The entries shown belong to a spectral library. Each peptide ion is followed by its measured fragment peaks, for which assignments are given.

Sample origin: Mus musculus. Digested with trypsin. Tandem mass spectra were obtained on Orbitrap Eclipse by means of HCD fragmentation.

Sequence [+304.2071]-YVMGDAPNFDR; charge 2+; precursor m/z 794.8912
110.071 <3>;
112.087 <2> "Imm-R-NH3";
116.070 <4>;
120.081 <4> "Imm-F";
136.076 <2> "Imm-Y";
158.092 <4> "y1-NH3+";
175.114 <2>;
175.119 <37> "y1+";
181.598 <28>;
212.103 <10> "int. PN";
230.170 <11>;
233.180 <4>;
273.119 <6> "y2-NH3+";
283.140 <2> "int. APN";
304.230 <2>;
305.215 <11> "tag ion";
314.149 <2>;
331.177 <3>;
359.171 <5> "int. PNF";
419.257 <3>;
420.188 <3> "y3-NH3+";
430.241 <2>;
437.215 <3> "y3+";
440.283 <11> "a1+";
451.319 <4>;
457.171 <4>;
468.278 <19> "b1+";
474.199 <9> "int. PNFD";
534.230 <7> "y4-NH3+";
545.236 <3>;
551.257 <2> "y4+";
567.346 <12> "b2+";
582.321 <3>;
588.276 <3>;
631.284 <7> "y5-NH3+";
642.322 <2>;
648.310 <12> "y5+";
659.313 <3>;
695.393 <3>;
698.386 <4> "b3+";
701.337 <5> "y6-H2O+";
702.321 <7> "y6-NH3+";
719.347 <100> "y6+";
755.406 <2> "b4+";
817.346 <2> "y7-NH3+";
834.377 <2> "y7+";
870.435 <23> "b5+";
891.395 <4> "y8+";
894.538 <2>;
941.473 <6> "b6+";
1022.436 <9> "y9+";
1121.505 <6> "y10+";
1284.566 <4>;
1359.610 <3>;
1410.613 <2>;
1413.625 <4>;
1415.634 <3>;
1416.629 <5>;
1427.640 <7>;
1428.636 <15>;
1430.648 <12>;
1431.647 <15>;
1433.656 <24>;
1433.784 <2>
Conf.: 99%

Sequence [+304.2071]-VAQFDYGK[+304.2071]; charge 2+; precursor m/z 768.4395
110.071 <9>;
136.076 <10> "Imm-Y";
148.766 <5>;
148.775 <8>;
148.784 <13>;
148.792 <17>;
148.802 <11>;
148.811 <7>;
175.119 <9>;
179.170 <4>;
181.597 <22>;
200.103 <10> "int. AQ";
230.170 <46>;
232.177 <10>;
233.180 <20>;
248.193 <4>;
304.231 <8>;
305.214 <75> "tag ion";
323.225 <5>;
348.256 <4>;
376.288 <65> "a1+";
388.288 <11>;
390.303 <7>;
403.279 <4>;
404.283 <100> "b1+";
418.299 <11>;
419.257 <28>;
433.273 <4>;
451.320 <43> "y1+";
462.199 <7> "int. AQFD";
475.320 <50> "b2+";
492.346 <8>;
504.346 <5>;
508.341 <48> "y2+";
522.357 <7>;
532.341 <11>;
538.351 <6>;
575.383 <12> "a3+";
603.378 <49> "b3+";
669.360 <5>;
671.405 <55> "y3+";
722.450 <7> "a4+";
750.445 <15> "b4+";
786.431 <24> "y4+";
865.473 <65> "b5+";
933.499 <24> "y5+";
977.478 <5>;
1000.540 <10> "a6+";
1028.537 <11> "b6+";
1043.546 <4> "y6-H2O+";
1044.533 <4> "y6-NH3+";
1061.558 <7> "y6+";
1085.557 <9> "b7+";
1103.560 <4>;
1132.595 <27> "y7+";
1149.581 <4>;
1231.662 <8>;
1306.702 <7>;
1357.714 <5>;
1374.733 <16>;
1375.733 <24>;
1378.742 <17>;
1379.745 <18>;
1380.751 <23>
Conf.: 99%

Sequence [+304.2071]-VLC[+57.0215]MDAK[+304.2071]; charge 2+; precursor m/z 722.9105
110.071 <20>;
175.119 <31>;
179.169 <8>;
181.601 <10>;
199.107 <17>;
227.102 <28>;
230.170 <51>;
232.177 <9>;
233.180 <24>;
235.119 <6>;
298.139 <25>;
305.214 <58> "tag ion";
323.225 <8>;
330.201 <9>;
345.224 <13>;
348.256 <12>;
369.176 <8>;
376.251 <27>;
376.287 <48> "a1+";
388.287 <13>;
390.303 <9>;
404.282 <100> "b1+";
418.298 <15>;
422.716 <8>;
431.722 <9>;
433.272 <57>;
451.319 <55> "y1+";
461.304 <8>;
475.319 <6>;
517.366 <41> "b2+";
522.356 <70> "y2+";
571.319 <48>;
574.388 <10>;
637.383 <26> "y3+";
649.402 <10> "a3+";
677.397 <29> "b3+";
708.377 <29>;
733.394 <11>;
761.388 <35>;
768.423 <19> "y4+";
780.445 <7> "a4+";
808.436 <13> "b4+";
818.410 <6>;
834.440 <10>;
837.419 <26>;
844.426 <11>;
862.435 <35>;
923.462 <55> "b5+";
928.453 <30> "y5+";
936.486 <16>;
994.499 <14> "b6+";
1007.524 <17>;
1041.536 <36> "y6+";
1078.560 <14>;
1140.603 <13>;
1207.602 <7>;
1215.648 <10>;
1266.654 <8>;
1283.674 <37>;
1284.673 <52>;
1286.683 <13>;
1287.685 <38>;
1288.687 <45>;
1304.654 <19>
Conf.: 99%